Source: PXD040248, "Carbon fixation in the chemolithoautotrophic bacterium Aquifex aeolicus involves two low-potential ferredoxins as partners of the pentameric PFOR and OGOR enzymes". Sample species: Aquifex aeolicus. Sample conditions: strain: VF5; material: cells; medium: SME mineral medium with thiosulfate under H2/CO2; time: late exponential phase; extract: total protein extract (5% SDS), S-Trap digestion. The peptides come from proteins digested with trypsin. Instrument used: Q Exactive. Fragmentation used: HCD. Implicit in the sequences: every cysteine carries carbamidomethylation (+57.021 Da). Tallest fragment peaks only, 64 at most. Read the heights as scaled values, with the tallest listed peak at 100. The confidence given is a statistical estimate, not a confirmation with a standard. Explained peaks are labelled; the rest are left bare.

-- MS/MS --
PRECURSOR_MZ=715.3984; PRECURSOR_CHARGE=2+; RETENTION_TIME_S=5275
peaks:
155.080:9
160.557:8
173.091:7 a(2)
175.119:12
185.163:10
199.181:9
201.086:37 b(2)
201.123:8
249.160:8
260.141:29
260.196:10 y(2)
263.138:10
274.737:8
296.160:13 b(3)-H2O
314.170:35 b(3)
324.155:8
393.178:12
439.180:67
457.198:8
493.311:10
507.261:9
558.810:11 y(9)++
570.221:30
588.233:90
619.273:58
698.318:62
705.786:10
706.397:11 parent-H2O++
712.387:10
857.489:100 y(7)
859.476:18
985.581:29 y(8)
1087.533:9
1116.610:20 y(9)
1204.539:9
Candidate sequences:
#1 EAIMKPQLMQLK (90%)
PTMs: none
Chemical formula: C63H112N16O17S2
Calculated monoisotopic mass: 1428.7833 Da
Error: -0.7 ppm
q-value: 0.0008
Protein's organism: Aquifex aeolicus